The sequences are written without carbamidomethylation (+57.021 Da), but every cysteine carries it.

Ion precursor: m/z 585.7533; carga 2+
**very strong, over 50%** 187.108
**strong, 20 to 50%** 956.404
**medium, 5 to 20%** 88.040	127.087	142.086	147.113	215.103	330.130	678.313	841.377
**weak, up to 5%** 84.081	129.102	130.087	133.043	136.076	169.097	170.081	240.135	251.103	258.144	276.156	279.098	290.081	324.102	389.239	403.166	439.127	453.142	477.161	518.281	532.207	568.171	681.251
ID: DVDYCELEK
Conf.: 0.99
Lower-ranked matches: -
Theoretical neutral mass: 1169.4911 Da
Precursor error: +0.8 ppm
Intensity explained: 90%
Bonds covered: 7 of 8
Source protein: Uncharacterized protein (LtaPh_3032500, A0A640KPI4)
Species: Leishmania tarentolae
Fragment ions: 187.11 = a2, 956.40 = y7, 215.10 = b2, 678.31 = y5, 841.38 = y6, 330.13 = b3, 88.04 = a1, 147.11 = y1, 389.24 = y3, 136.08 = immonium Y, 568.17 = int(DYCE), 251.10 = int(DY-28), 290.08 = int(CE), 258.14 = y2-18, 276.16 = y2, 129.10 = y1-18, 518.28 = y4, 133.04 = immonium C(cam), 403.17 = int(CEL), 439.13 = int(DYC), 130.09 = y1-17, 453.14 = int(YCE), 84.08 = immonium K-17, 279.10 = int(DY), 324.10 = int(YC), 532.21 = int(CELE)

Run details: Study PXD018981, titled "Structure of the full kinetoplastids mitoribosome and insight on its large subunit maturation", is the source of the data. Organisms in this study: Leishmania tarentolae and Trypanosoma cruzi cruzi. Enzymatic digestion was performed using trypsin. Instrument = Q Exactive.